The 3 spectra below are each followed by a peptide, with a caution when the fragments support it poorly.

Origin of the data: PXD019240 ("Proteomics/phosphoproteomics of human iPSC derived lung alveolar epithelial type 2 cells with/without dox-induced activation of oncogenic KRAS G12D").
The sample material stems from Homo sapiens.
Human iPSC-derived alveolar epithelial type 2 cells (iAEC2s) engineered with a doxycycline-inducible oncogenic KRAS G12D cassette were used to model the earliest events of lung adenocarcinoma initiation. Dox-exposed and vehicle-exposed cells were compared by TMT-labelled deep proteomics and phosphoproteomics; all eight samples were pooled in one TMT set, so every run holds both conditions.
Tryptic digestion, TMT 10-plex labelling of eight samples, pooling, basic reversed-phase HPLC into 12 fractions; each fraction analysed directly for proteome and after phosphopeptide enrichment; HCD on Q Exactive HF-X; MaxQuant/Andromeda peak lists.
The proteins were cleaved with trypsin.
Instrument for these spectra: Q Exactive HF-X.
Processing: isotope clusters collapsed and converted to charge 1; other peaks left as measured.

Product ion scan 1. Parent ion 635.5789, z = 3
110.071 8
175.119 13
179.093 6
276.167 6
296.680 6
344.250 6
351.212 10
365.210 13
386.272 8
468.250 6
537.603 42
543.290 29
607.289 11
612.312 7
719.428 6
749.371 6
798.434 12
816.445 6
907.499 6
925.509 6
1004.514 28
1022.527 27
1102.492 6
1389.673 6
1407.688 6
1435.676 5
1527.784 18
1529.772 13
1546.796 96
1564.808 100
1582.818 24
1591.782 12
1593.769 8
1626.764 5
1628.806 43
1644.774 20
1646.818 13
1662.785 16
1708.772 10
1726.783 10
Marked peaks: 110.071 immonium H; 175.119 y1; 276.167 y2; 296.680 b3-H3PO4++; 365.210 b4-H3PO4++; 386.272 b1; 543.290 y5-CH4SO; 607.289 y5
Interpretation: [+229.1629]-RHS[+79.9663]HS[+79.9663]HS[+79.9663]PM[+15.9949]STR (0.45) / [+229.1629]-RHS[+79.9663]HSHS[+79.9663]PM[+15.9949]S[+79.9663]TR (0.10)
These differ only in where the modification sits.

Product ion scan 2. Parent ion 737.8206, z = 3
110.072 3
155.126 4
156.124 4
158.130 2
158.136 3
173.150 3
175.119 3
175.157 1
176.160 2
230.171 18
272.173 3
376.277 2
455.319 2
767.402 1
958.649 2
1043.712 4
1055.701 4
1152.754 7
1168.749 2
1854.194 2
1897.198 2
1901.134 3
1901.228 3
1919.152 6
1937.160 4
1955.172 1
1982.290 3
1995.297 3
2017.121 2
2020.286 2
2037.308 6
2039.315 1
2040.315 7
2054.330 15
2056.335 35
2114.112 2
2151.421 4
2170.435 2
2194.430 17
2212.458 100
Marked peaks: 175.119 y1; 230.171 cleaved tag; 272.173 y2; 455.319 b2; 1043.712 y5; 1168.749 b6; 1854.194 y10
Interpretation: K[+229.1629]PLNK[+229.1629]EGK[+229.1629]K[+229.1629]PR (0.65) / [+229.1629]-KPLNK[+229.1629]EGK[+229.1629]K[+229.1629]PR (0.20)
These differ only in where the modification sits.
Source protein: Small ribosomal subunit protein eS6 (RPS6, P62753); Position in protein: 160-170

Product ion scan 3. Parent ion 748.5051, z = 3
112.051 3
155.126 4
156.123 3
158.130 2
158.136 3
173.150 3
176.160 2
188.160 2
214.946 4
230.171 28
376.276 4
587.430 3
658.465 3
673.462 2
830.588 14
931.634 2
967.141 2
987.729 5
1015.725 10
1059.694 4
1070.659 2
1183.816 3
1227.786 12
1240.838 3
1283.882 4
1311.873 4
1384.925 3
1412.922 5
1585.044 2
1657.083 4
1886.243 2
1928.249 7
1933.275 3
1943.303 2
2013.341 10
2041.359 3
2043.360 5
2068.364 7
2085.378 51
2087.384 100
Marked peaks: 230.171 cleaved tag; 376.276 y1; 658.465 b2; 830.588 y3; 931.634 y4; 987.729 a3; 1015.725 b3; 1059.694 y6; 1183.816 b5; 1227.786 y8; 1240.838 b6; 1283.882 a7; 1311.873 b7; 1384.925 a8; 1412.922 b8; 1585.044 y9
Interpretation: [+229.1629]-AK[+229.1629]K[+229.1629]PAGATPK[+229.1629]K[+229.1629] at M+1 (0.99)
Mods: a TMT 6/10/11-plex tag on the N-terminus, a TMT 6/10/11-plex tag on K2, a TMT 6/10/11-plex tag on K3, a TMT 6/10/11-plex tag on K10 and a TMT 6/10/11-plex tag on K11; Elemental formula: C89[13C]20H189N20[15N]5O23; Theoretical neutral mass: 2241.4911 Da; Source protein: Histone H1.5 (H1-5, P16401); Position in protein: 131-141